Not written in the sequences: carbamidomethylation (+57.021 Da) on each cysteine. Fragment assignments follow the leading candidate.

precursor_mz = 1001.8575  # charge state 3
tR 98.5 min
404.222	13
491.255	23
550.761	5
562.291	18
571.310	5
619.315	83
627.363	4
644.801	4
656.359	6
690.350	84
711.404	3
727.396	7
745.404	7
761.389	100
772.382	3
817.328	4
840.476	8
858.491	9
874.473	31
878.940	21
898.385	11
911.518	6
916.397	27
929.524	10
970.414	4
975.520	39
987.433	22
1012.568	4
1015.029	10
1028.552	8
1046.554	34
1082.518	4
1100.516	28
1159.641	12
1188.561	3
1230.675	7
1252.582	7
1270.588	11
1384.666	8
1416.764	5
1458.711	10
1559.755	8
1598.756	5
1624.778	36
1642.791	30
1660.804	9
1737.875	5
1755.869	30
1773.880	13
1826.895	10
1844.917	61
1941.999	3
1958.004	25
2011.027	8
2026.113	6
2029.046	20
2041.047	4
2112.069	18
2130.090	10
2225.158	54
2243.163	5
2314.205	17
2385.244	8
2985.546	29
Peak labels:
mz,ion
404.22,y4
491.26,y5 +S
562.29,y6 +A
619.32,y7 +G
690.35,y8 +A
761.39,y9 +A
874.47,y10 +L
975.52,y11 +T
1046.55,y12 +A
1159.64,y13 +L
1230.68,y14 +A
858.49,y19(2+)
817.33,b8
916.40,b9 +V
987.43,b10 +A
1100.52,b11 +I
1458.71,b15
1559.76,b16 +T
1660.80,b17 +T
1773.88,b18 +L
1844.92,b19 +A
1958.00,b20 +L
2029.05,b21 +A
2130.09,b22 +T
2243.16,b23 +L
2314.21,b24 +A
2385.24,b25 +A
1028.55,y12-18
571.31,y13-18(2+)
898.39,b9-18
970.41,b10-17
1082.52,b11-18
1270.59,b13-18
1384.67,b14-17
1642.79,b17-18
1755.87,b18-18
1826.90,b19-18
2011.03,b21-18
2112.07,b22-18
2225.16,b23-18
Peptide candidates:
- IASSNDDNVAISTLGTTLALATLAAGASGATR [very strong]
Chemical formula: C125H215N37O48; Monoisotopic mass: 3002.5520 Da; Precursor mass error: -0.4 ppm; Intensity explained: 82%; Bonds covered: 19 of 31; Neutral mass: 3002.551 Da

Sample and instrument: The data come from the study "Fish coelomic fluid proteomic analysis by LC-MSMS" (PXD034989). Enzyme used for proteolysis: trypsin. The spectra were recorded on timsTOF Pro.